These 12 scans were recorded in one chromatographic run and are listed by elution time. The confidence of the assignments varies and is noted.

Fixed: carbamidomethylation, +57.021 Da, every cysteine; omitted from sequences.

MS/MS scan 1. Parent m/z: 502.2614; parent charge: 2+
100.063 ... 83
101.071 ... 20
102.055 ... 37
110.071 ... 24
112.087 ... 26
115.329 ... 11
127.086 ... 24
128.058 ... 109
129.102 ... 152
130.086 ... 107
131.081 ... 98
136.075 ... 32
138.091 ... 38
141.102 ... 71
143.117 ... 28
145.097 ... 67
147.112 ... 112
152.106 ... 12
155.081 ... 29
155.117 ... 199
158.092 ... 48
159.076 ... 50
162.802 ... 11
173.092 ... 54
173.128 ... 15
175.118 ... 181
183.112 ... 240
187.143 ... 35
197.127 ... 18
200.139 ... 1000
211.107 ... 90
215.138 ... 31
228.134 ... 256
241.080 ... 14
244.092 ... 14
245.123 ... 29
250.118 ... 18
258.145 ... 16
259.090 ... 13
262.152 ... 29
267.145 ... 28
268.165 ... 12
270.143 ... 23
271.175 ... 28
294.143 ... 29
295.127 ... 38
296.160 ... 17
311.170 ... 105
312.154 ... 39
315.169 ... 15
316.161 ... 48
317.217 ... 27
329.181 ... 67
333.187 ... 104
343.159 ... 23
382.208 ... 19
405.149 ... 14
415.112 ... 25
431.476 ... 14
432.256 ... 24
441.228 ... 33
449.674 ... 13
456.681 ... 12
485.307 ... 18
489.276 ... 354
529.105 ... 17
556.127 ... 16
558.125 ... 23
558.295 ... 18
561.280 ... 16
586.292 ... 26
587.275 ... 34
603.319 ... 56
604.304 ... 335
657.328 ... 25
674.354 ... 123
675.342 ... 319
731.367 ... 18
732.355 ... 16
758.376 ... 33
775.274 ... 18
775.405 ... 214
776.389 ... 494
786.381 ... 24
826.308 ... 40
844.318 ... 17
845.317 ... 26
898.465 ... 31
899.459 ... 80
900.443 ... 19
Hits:
1. NLTAN[Deamidated]GVASR, 0.99
Molecular formula: C40H70N14O16
Calculated mass: 1002.5094 Da
Error: -1.2 ppm
Matched intensity: 63%
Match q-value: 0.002
From protein: Exportin-4 (XPO4, Q9C0E2)
Fragment annotation: immonium R-NH3 (112.09); int AS-CO (131.08); int TA-CO (145.10); int TA-H2O (155.08); y_1-NH3 (158.09); int AS (159.08); int TA (173.09); y_1 (175.12); int LT-CO (187.14); int LT-H2O (197.13); a_2 (200.14); b_2-NH3 (211.11); int LT (215.14); b_2 (228.13); int AN[Deamidated]G (244.09); y_2-NH3 (245.12); int VAS (258.15); y_2 (262.15); y_6-NH3²⁺ (294.14); b_3-H2O (311.17); b_3-NH3 (312.15); y_3-NH3 (316.16); b_3 (329.18); y_3 (333.19); int AN[Deamidated]GV (343.16); b_4-H2O (382.21); y_4 (432.26); y_5 (489.28); y_6-H2O (586.29); y_6-NH3 (587.28); y_6 (604.30); y_7-H2O (657.33); y_7 (675.34); y_8-H2O (758.38); y_8 (776.39)

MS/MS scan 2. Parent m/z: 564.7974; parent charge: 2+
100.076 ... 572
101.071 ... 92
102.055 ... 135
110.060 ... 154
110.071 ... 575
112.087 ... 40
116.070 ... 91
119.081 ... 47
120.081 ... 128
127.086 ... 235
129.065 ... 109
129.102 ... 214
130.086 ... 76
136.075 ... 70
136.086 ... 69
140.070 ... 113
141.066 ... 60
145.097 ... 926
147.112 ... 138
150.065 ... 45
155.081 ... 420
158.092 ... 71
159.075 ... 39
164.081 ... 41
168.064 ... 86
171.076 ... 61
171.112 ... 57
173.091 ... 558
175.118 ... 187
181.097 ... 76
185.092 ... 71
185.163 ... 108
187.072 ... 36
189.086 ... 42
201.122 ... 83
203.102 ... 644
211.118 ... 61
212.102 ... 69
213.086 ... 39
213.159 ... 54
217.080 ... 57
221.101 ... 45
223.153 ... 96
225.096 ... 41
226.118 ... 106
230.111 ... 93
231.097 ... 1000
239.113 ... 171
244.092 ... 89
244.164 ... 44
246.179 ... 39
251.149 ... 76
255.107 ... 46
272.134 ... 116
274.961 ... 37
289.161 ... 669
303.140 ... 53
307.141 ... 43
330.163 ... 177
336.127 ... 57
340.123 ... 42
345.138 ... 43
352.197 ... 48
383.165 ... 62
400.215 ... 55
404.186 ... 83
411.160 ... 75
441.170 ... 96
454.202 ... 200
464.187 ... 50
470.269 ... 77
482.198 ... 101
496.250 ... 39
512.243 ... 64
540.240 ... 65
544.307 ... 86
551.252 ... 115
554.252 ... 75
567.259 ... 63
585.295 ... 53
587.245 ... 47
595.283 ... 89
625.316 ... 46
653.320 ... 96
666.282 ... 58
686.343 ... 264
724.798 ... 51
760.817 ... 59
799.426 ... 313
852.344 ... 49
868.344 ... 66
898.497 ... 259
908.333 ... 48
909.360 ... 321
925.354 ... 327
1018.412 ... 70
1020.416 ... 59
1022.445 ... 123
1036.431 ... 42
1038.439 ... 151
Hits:
1. TEVLTDSHVK, 0.99
Molecular formula: C48H81N13O18
Calculated mass: 1127.5823 Da
Error: -1.8 ppm
Matched intensity: 30%
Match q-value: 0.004
From protein: Stalled ribosome sensor GCN1 (GCN1, Q92616)
Fragment annotation: immonium E (102.06); immonium H (110.07); y_1-H2O (129.10); y_1-NH3 (130.09); y_1 (147.11); a_2 (203.10); b_2-H2O (213.09); b_2 (231.10); y_2 (246.18); b_3 (330.16); int DSH (340.12); y_7²⁺ (400.22); int TDSH (441.17); y_4 (470.27); y_5 (585.30); y_6 (686.34); y_7 (799.43); y_8 (898.50)

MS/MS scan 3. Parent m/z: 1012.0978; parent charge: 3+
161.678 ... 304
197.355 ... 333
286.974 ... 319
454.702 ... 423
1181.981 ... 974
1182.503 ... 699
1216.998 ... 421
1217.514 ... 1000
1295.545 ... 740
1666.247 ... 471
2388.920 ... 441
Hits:
1. EDAEGVAAEEEQEGDSGEQ[Deamidated]ETGATDARPR, 0.25
2. EDAEGVAAEEEQ[Deamidated]EGDSGEQETGATDARPR, 0.25
3. none of these, 0.50
Fragment annotation for the leading candidate: y_22²⁺ (1181.98); y_23²⁺ (1217.51); y_25²⁺ (1295.55)

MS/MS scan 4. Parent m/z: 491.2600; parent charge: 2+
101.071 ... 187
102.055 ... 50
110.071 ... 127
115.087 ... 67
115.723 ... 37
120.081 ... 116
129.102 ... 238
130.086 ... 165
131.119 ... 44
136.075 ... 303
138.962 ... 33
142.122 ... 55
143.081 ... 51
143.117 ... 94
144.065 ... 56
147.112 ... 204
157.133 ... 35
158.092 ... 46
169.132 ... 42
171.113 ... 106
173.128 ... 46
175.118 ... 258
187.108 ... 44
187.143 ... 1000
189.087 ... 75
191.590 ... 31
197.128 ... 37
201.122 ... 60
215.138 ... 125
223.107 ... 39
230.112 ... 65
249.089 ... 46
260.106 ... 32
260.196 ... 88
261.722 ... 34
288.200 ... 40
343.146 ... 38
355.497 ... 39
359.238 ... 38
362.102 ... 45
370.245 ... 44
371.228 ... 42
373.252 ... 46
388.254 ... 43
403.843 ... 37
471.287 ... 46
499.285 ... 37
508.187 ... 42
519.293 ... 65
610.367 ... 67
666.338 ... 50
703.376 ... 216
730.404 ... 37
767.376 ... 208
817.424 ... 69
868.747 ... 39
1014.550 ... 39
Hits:
1. TLTM[Oxidation]MQLK, 0.95
Molecular formula: C41H76N10O13S2
Calculated mass: 980.5035 Da
Error: +2.0 ppm
Matched intensity: 50%
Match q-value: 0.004
From protein: Exportin-1 (XPO1, O14980)
Fragment annotation: immonium Q (101.07); y_1-H2O (129.10); y_1-NH3 (130.09); y_1 (147.11); a_2 (187.14); b_2-H2O (197.13); b_2 (215.14); y_2 (260.20); y_3-H2O (370.25); y_3-NH3 (371.23); y_3 (388.25); int TM[Oxidation]MQ (508.19); y_4 (519.29); y_6-CH4SO (703.38); y_6 (767.38)

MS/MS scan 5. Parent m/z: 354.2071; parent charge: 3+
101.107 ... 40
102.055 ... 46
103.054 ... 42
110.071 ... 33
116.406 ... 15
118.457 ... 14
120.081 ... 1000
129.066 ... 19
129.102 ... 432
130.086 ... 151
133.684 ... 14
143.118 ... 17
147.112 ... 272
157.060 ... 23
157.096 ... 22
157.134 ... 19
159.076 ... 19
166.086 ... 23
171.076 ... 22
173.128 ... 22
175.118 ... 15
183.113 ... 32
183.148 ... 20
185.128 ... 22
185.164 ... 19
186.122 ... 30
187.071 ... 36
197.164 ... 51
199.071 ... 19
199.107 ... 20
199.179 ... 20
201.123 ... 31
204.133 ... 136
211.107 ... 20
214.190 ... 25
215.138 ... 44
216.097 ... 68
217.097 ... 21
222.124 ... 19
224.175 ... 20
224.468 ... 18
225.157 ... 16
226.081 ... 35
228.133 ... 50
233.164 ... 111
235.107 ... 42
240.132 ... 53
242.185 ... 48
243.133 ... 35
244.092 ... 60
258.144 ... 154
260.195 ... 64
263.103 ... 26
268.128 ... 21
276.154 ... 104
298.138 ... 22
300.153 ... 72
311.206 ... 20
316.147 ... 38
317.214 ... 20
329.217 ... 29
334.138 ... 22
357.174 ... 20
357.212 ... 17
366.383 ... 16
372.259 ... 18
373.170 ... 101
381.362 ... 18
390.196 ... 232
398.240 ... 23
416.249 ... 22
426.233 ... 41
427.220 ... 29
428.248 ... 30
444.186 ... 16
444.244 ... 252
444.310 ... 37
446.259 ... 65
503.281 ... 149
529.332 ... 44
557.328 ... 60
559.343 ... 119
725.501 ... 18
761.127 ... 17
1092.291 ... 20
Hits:
1. KLSDILNEK picked at isotope +1, 0.99
Molecular formula: C46H82N12O16
Calculated mass: 1058.5972 Da
Matched intensity: 44%
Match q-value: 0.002
From protein: Fanconi anemia group I protein (FANCI, Q9NVI1)
Fragment annotation: a_1 (101.11); immonium E (102.06); y_1-H2O (129.10); y_1-NH3 (130.09); y_1 (147.11); a_2 (214.19); b_2-H2O (224.18); b_2-NH3 (225.16); b_2 (242.19); y_2-H2O (258.14); y_2 (276.15); int LSD-H2O (298.14); b_3-H2O (311.21); int LSD (316.15); b_3 (329.22); int LNE (357.17); y_3-NH3 (373.17); y_3 (390.20); a_4 (416.25); b_4-H2O (426.23); b_4-NH3 (427.22); b_4 (444.24); y_4 (503.28); a_5 (529.33); b_5 (557.33)

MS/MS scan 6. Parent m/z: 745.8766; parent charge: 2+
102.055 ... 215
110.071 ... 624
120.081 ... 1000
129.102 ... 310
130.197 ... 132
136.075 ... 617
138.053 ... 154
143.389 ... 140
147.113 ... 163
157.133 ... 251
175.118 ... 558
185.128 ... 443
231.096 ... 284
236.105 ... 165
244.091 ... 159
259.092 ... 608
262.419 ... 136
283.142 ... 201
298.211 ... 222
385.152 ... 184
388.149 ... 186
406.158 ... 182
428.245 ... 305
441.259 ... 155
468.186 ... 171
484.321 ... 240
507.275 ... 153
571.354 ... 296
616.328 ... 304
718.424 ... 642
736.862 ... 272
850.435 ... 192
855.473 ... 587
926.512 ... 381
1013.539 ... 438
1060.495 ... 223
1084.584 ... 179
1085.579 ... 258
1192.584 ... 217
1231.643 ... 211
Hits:
1. EEFASAHFSPVLR picked at isotope +1, 0.99
Molecular formula: C68H100N18O20
Calculated mass: 1488.7361 Da
Matched intensity: 65%
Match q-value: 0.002
From protein: Telomere length regulation protein TEL2 homolog (TELO2, Q9Y4R8)
Fragment annotation: a_1 (102.06); immonium H (110.07); immonium F (120.08); y_1 (175.12); a_2 (231.10); b_2 (259.09); b_3-H2O (388.15); b_3 (406.16); y_7²⁺ (428.25); y_4 (484.32); y_9²⁺ (507.28); y_5 (571.35); y_11²⁺ (616.33); y_6 (718.42); prec-NH3²⁺ (736.86); y_7 (855.47); y_8 (926.51); y_9 (1013.54); y_10 (1084.58); y_10 iso1 (1085.58); y_11 (1231.64)

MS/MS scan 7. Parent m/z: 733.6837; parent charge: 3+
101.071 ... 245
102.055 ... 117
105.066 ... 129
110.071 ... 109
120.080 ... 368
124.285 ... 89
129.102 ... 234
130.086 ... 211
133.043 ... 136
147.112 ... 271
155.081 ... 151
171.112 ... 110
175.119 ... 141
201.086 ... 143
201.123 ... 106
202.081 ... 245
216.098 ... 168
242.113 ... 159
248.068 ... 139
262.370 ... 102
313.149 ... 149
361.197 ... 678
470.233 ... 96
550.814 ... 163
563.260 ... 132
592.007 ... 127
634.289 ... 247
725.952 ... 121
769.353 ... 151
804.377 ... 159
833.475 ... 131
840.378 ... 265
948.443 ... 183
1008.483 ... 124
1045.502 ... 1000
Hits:
1. TPCLPEAAVSQPGSAVASDWR, 0.90
Molecular formula: C94H147N27O32S
Calculated mass: 2198.0426 Da
Error: -6.1 ppm
Matched intensity: 61%
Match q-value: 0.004
From protein: Telomere length regulation protein TEL2 homolog (TELO2, Q9Y4R8)
Fragment annotation: immonium Q (101.07); immonium E (102.06); immonium C(cam) (133.04); int PG (155.08); a_2 (171.11); y_1 (175.12); int EA (201.09); int SQ (216.10); int PGS (242.11); int SQP (313.15); y_2 (361.20); y_4 (563.26); y_5 (634.29); b_7 (769.35); b_8 (840.38); y_9 (948.44); b_10-H2O (1008.48); y_10 (1045.50)

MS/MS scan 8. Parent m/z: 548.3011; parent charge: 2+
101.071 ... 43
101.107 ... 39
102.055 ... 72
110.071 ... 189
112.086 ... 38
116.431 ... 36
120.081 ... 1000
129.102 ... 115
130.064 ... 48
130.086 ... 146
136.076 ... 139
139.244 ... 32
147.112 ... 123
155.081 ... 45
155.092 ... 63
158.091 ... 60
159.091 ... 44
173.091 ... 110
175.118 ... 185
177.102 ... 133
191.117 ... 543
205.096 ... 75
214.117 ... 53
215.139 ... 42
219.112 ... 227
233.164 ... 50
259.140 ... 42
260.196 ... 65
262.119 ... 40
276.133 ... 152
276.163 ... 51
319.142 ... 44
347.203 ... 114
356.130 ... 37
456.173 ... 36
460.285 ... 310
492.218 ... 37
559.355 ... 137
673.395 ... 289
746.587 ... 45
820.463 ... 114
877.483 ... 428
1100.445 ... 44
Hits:
1. AFGFNVIATR, 0.99
Molecular formula: C51H78N14O13
Calculated mass: 1094.5873 Da
Error: +0.3 ppm
Matched intensity: 74%
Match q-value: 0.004
From protein: Proteasome adapter and scaffold protein ECM29 (ECPAS, Q5VYK3)
Fragment annotation: immonium R-NH3 (112.09); immonium F (120.08); int AT-H2O (155.08); y_1-NH3 (158.09); int AT (173.09); y_1 (175.12); int FG-CO (177.10); a_2 (191.12); int FG (205.10); int NV (214.12); b_2 (219.11); y_2-NH3 (259.14); int FN (262.12); b_3 (276.13); y_2 (276.16); y_3 (347.20); y_4 (460.29); y_5 (559.36); y_6 (673.40); y_7 (820.46); y_8 (877.48)

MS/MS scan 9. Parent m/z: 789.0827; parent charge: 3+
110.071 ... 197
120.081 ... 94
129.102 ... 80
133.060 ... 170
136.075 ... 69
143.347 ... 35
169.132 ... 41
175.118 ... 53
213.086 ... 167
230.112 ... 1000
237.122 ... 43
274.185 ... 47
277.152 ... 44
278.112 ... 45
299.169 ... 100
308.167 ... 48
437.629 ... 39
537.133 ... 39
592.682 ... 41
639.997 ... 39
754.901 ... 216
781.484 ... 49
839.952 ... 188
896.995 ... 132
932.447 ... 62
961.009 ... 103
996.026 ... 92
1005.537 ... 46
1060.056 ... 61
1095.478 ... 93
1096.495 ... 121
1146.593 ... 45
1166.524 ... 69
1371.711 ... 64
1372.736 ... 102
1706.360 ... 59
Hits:
1. YILRPLASCPSLHAVIESQPN, 0.90
Molecular formula: C105H169N29O31S
Calculated mass: 2364.2260 Da
Error: +0.1 ppm
Matched intensity: 60%
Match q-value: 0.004
From protein: Centromere/kinetochore protein zw10 homolog (ZW10, O43264)
Fragment annotation: immonium H (110.07); y_1 (133.06); immonium Y (136.08); y_2-NH3 (213.09); y_2 (230.11); b_2 (277.15); int HAV (308.17); b_13²⁺ (754.90); b_15²⁺ (839.95); b_17²⁺ (961.01); b_18-NH3²⁺ (996.03); b_19-NH3²⁺ (1060.06)

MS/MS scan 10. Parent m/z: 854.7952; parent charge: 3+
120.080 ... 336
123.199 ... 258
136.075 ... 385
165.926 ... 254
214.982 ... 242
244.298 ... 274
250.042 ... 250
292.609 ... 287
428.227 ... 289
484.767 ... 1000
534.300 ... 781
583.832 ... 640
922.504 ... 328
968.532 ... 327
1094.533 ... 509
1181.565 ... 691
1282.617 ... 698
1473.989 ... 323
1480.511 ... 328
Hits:
1. VPSPHLSHLVVLTSGDTLYGLAER picked at isotope +1, 0.90
Molecular formula: C115H185N31O35
Calculated mass: 2560.3649 Da
Matched intensity: 69%
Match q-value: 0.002
From protein: Syndetin (VPS50, Q96JG6)
Fragment annotation: immonium Y (136.08); b_8²⁺ (428.23); b_9²⁺ (484.77); b_10²⁺ (534.30); b_11²⁺ (583.83); y_8 (922.50); b_9 (968.53); y_10 (1094.53); y_11 (1181.57); y_12 (1282.62)

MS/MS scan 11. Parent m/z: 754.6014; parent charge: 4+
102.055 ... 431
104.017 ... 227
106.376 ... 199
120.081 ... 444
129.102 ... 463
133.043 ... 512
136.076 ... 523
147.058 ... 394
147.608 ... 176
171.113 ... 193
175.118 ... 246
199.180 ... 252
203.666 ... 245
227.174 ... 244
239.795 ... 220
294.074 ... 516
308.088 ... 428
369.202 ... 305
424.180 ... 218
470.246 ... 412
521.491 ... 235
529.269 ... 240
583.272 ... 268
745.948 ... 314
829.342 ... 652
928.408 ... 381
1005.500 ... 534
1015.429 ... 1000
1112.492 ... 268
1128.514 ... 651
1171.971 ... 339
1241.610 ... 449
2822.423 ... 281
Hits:
1. LGTPDEQLEM[Oxidation]ANCQAVILSVEDDTGHR picked at isotope +1, 0.85
2. none of these, 0.15
Molecular formula: C123H200N36O48S2
Calculated mass: 3013.3757 Da
Matched intensity: 39%
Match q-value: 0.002
From protein: Stalled ribosome sensor GCN1 (GCN1, Q92616)
Fragment annotation: immonium E (102.06); immonium C(cam) (133.04); b_2 (171.11); y_1 (175.12); y_3 (369.20); y_4 (470.25); int PDEQL (583.27); y_7 (829.34); y_8 (928.41); b_10-H2O (1112.49); y_10 (1128.51); y_11 (1241.61)

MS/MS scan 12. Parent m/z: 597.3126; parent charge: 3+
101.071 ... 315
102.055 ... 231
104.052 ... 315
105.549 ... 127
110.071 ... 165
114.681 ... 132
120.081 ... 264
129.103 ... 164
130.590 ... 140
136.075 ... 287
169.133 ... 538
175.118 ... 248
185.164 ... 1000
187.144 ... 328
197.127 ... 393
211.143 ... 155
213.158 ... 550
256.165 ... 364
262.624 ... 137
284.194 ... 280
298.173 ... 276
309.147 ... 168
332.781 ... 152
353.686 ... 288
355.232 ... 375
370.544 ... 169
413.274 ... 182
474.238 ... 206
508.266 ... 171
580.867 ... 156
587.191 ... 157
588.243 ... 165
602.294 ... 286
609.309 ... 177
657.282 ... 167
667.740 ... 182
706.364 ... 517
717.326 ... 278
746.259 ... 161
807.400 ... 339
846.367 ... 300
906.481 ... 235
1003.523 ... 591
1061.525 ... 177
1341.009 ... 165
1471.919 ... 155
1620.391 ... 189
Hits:
1. SSVTNQGLPVTPTFWR, 0.90
Molecular formula: C81H124N22O24
Calculated mass: 1788.9159 Da
Error: +0.0 ppm
Matched intensity: 29%
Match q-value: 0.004
From protein: Myb-binding protein 1A (MYBBP1A, Q9BQG0)
Fragment annotation: immonium Q (101.07); immonium F (120.08); y_1 (175.12); int PVT (298.17); y_5²⁺ (353.69); y_3 (508.27); y_4 (609.31); b_7-NH3 (657.28); y_5 (706.36); y_6 (807.40); y_7 (906.48); y_8 (1003.52)

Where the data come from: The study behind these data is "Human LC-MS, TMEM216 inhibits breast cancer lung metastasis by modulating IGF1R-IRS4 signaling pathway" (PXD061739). Organism: Homo sapiens. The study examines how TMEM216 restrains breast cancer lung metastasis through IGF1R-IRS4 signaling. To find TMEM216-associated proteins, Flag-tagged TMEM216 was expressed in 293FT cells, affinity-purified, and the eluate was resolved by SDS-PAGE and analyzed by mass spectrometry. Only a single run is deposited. Conditions of this sample: strain: 293FT; material: cells; genotype: Flag-TMEM216 expression; treatment: Flag pull-down, bait TMEM216; extract: anti-Flag affinity eluate, SDS-PAGE gel band. Proteolytic enzyme: trypsin. Fragment spectra were generated by HCD and measured on Q Exactive.